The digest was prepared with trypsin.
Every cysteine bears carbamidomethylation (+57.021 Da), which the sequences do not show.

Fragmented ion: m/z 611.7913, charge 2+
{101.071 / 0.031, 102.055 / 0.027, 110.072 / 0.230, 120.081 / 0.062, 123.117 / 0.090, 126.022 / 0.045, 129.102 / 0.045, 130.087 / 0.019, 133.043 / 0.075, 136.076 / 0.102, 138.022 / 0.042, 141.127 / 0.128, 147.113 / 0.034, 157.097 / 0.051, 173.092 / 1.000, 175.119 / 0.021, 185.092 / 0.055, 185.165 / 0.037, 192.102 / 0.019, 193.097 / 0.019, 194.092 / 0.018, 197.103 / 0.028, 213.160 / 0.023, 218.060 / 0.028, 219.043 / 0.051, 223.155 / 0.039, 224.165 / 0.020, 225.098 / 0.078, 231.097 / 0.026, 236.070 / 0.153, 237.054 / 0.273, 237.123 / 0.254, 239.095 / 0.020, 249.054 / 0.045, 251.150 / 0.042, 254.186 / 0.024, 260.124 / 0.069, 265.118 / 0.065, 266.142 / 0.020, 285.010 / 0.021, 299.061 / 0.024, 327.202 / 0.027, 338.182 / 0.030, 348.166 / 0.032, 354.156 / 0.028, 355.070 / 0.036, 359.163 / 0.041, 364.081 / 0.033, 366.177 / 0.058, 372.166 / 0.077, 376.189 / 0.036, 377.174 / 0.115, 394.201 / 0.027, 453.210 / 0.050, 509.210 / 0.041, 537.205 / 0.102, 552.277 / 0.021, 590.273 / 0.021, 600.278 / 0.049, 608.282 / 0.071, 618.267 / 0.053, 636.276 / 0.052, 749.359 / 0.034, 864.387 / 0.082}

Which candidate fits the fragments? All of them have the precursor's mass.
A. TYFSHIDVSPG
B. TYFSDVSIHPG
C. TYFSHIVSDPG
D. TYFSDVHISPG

A, which is TYFSHIDVSPG. Number of matched b and y ions: 6 for A, 2 for B, 4 for C and 3 for D.

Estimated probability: 0.99
Fragment assignments: 110.072 -> Imm-H, 120.081 -> Imm-F, 136.076 -> Imm-Y, 157.097 -> int SP-CO, 173.092 -> y2, 185.092 -> int SP, 197.103 -> int SH-CO, 223.155 -> int HI-CO, 225.098 -> int SH, 237.123 -> a2, 251.150 -> int HI, 260.124 -> y3, 265.118 -> b2, 338.182 -> int SHI, 354.156 -> int FSH-H2O, 366.177 -> b6-H2O++, 372.166 -> int FSH, 453.210 -> int SHID, 608.282 -> a5, 618.267 -> b5-H2O, 636.276 -> b5, 749.359 -> b6, 864.387 -> b7